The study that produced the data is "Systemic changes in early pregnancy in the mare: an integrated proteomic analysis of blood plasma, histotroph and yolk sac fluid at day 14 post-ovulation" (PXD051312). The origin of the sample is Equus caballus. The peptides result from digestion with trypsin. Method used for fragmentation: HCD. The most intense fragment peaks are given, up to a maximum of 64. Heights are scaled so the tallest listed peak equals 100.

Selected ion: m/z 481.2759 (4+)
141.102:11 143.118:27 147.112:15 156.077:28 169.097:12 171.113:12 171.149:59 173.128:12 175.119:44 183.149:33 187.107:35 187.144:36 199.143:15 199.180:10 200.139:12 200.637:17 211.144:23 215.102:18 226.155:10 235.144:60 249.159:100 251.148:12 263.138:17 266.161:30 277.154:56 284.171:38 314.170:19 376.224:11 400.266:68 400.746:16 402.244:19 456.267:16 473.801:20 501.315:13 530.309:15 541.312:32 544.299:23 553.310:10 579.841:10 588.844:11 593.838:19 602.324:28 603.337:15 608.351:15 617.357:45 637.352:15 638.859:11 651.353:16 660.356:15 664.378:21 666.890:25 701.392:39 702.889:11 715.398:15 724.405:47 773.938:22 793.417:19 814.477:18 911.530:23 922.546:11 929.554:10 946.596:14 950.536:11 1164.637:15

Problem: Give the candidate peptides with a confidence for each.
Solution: IYVVDVGTEPRAPKLHK (prob. 0.99)

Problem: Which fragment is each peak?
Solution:
- 147.112: y1
- 249.159: a2
- 266.161: y2-H2O
- 277.154: b2
- 284.171: y2
- 314.170: int VVD
- 376.224: b3
- 473.801: y8(2+)
- 579.841: y10-H2O(2+)
- 588.844: y10(2+)
- 608.351: y11-H2O(2+)
- 617.357: y11(2+)
- 666.890: y12(2+)
- 715.398: y13-H2O(2+)
- 724.405: y13(2+)
- 773.938: y14(2+)
- 946.596: y8

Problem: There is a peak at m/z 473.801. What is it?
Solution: The peak at m/z 473.801 is assigned to y8(2+), which represents the last 8 residues (PRAPKLHK), charge 2+.

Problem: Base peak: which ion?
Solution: The signal at m/z 249.159 is annotated a2: the first 2 residues (IY), charge 1+, minus CO.

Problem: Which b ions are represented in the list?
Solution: b2 and b3.